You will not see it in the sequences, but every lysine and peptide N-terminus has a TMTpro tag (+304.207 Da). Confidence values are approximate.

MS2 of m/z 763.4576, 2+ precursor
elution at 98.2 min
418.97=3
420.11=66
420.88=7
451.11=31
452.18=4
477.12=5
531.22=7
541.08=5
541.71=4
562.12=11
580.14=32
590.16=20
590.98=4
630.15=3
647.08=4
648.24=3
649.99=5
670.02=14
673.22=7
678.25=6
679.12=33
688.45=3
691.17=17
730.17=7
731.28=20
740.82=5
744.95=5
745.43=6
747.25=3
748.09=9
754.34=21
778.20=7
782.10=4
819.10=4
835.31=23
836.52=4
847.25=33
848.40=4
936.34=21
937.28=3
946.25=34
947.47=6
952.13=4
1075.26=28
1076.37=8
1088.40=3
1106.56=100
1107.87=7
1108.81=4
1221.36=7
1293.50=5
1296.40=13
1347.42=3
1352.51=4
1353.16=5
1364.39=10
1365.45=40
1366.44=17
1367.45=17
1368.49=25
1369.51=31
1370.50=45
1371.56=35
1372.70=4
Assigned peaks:
* 451.11 = y1+
* 580.14 = y2+
* 679.12 = y3+
* 778.20 = y4+
* 835.31 = y5+
* 936.34 = y6+
* 1106.56 = y8+
* 420.11 = b1+
* 477.12 = b2+
* 590.16 = b3+
* 691.17 = b4+
* 748.09 = b5+
* 847.25 = b6+
* 946.25 = b7+
* 1075.26 = b8+
* 1088.40 = y8-H2O+
* 673.22 = b4-H2O+
* 730.17 = b5-H2O+
* 731.28 = b5-NH3+
* 562.12 = a3+ or y2-H2O+
* 754.34 = p-H2O++
* 452.18 = y1+ 13C
* 590.98 = b3+ 13C
* 848.40 = b6+ 13C
* 937.28 = y6+ 13C
* 1076.37 = b8+ 13C
Best candidate: N[Deamidated]GLTGVVEK
How sure: confident, 99%
Lower-ranked matches: none found
Mods: deamidation on N1; Chemical formula: C55[13C]14H118N12[15N]4O21; Theoretical neutral mass: 1524.9009 Da; Error: -0.1 ppm; Intensity explained: 60%; Precursor neutral mass: 1524.901 Da; Order taken from the database: none

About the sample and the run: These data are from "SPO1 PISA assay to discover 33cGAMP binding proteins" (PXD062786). Source species: Bacillus phage SPO1. Sample conditions: material: phage-infected cell lysate; extract: soluble protein after heat treatment (PISA); multiplexed conditions: buffer control, 3′3′-cGAMP 200 µM, 3′3′-cGG 200 µM; heat gradient 48–58 °C. The sample was digested using trypsin. Mass spectrometer: Orbitrap Eclipse. Fragmentation method: CID. Fragment m/z values are accurate only to about 0.5.